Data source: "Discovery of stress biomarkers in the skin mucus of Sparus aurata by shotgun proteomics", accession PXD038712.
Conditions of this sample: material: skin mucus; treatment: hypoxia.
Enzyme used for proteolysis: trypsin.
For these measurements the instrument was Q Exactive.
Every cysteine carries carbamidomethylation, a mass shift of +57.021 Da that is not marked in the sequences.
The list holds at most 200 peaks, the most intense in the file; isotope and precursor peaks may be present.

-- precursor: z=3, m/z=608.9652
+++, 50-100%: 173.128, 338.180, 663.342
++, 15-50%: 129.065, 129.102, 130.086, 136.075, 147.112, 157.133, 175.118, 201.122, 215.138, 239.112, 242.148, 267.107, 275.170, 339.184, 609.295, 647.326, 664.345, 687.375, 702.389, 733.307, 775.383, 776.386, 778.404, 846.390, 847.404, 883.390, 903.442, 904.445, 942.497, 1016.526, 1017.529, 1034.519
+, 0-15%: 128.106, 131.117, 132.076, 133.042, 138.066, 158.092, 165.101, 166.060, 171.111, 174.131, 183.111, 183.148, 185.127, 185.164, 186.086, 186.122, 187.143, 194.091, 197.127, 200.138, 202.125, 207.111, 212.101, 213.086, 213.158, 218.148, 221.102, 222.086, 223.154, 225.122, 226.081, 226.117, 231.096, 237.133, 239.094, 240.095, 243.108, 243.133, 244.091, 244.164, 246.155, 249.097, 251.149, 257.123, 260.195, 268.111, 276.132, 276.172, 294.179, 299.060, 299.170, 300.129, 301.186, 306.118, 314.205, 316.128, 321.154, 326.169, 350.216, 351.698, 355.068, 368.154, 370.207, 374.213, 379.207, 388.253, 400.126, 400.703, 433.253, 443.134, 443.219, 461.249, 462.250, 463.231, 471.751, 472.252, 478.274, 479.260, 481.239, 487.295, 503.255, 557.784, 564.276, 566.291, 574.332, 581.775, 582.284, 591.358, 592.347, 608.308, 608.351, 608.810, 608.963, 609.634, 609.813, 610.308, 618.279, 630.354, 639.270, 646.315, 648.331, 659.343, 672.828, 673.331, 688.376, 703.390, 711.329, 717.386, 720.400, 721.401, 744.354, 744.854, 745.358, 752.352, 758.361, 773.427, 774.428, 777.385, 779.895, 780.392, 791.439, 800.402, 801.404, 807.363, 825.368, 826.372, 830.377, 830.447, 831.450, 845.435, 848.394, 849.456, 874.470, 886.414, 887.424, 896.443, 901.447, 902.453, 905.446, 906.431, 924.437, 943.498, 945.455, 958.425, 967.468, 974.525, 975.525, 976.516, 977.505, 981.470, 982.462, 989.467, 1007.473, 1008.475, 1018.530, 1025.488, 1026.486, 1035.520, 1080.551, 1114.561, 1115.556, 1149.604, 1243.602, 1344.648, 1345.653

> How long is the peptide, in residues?
Length: 16 residues.

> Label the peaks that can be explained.
136.075 = immonium Y; 158.092 = y1-NH3; 175.118 = y1; 226.081 = EGG-H2O internal; 239.112 = a2; 244.091 = EGG internal; 249.097 = b2-H2O; 267.107 = b2; 268.111 = b2 M+1; 321.154 = y2-NH3; 326.169 = PID internal; 338.180 = y2; 339.184 = y2 M+1; 368.154 = b3; 400.703 = y6++; 463.231 = b4-H2O; 481.239 = b4; 557.784 = y10++; 564.276 = b5-H2O; 566.291 = y4; 581.775 = b11++; 582.284 = b5; 608.963 = precursor+++; 646.315 = y5-NH3; 663.342 = y5; 664.345 = y5 M+1; 672.828 = y12++; 673.331 = y12++ M+1; 711.329 = b6; 744.354 = b14++; 744.854 = b14++ M+1; 745.358 = b14++ M+2; 779.895 = y14++; 780.392 = y14++ M+1; 800.402 = y6; 801.404 = y6 M+1; 807.363 = b8-H2O; 825.368 = b8; 826.372 = b8 M+1; 896.443 = a9; 901.447 = y7; 902.453 = y7 M+1; 906.431 = b9-H2O; 924.437 = b9; 1007.473 = b10-H2O; 1008.475 = b10-H2O M+1; 1025.488 = b10; 1026.486 = b10 M+1; 1114.561 = y10; 1115.556 = y10 M+1; 1243.602 = y11; 1344.648 = y12; 1345.653 = y12 M+1

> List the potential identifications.
HETITEGGVTHPIDYR
Match confidence: secure, 99%
Likely also present: KHEEDIMVLDDQNNK [z=3] - 147.112 = y1; 503.255 = y4; 618.279 = y5; 639.270 = b5; 733.307 = y6; 752.352 = b6; 846.390 = y7; 883.390 = b7; 945.455 = y8; 982.462 = b8